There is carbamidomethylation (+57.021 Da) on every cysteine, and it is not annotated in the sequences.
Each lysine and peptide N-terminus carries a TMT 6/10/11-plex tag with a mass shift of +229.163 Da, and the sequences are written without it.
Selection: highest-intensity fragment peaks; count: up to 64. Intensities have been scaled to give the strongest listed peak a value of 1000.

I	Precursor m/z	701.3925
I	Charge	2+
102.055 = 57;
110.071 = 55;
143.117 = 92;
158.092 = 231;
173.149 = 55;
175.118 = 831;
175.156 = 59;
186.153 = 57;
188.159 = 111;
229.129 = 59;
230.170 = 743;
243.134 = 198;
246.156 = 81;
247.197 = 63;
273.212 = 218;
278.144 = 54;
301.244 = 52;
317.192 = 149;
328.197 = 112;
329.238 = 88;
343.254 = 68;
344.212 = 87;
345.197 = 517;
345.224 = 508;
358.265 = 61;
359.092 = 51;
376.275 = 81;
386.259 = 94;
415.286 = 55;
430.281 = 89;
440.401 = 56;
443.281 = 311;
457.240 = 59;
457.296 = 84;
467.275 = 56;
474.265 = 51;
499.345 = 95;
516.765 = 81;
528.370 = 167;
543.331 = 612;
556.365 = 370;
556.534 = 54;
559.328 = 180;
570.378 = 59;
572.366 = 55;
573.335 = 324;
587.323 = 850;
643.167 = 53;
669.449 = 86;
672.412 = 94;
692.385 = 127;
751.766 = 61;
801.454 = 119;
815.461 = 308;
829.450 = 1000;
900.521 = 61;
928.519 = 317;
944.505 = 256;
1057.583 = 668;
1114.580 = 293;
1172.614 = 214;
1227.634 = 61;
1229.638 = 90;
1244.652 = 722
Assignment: DLEIEVEGLR, probability 0.99
PTMs: only the fixed ones; Monoisotopic mass: 1400.7714 Da; Error: -0.7 ppm; Intensity explained: 61%; Bonds covered: 8 of 9; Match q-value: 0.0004; Protein: Keratin, type I cytoskeletal 23 (Krt23, Q99PS0); Taxon: Mus musculus; Measured neutral mass: 1400.770 Da; Order not fixed by the main ion series: I4-E5
Assignments: 175.12 y1, 345.22 y3, 474.27 y4, 573.34 y5, 815.46 y7, 944.51 y8, 1057.58 y9, 345.20 b1, 587.32 b3, 829.45 b5, 928.52 b6, 1114.58 b8, 158.09 y1-NH3, 328.20 y3-NH3, 457.24 y4-NH3, 430.28 a2, 559.33 a3, 801.45 a5, 900.52 a6, 692.39 precursor-H2O++, 243.13 int. LE, 102.06 imm(E), 230.17 intact tag

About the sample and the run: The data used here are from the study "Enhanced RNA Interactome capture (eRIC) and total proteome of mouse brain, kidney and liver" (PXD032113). Sampled organism(s): Mus musculus. The sample: strain: C57BL/6J; genotype: wild type. The digest was prepared with trypsin. For these measurements the instrument was Orbitrap Fusion Lumos.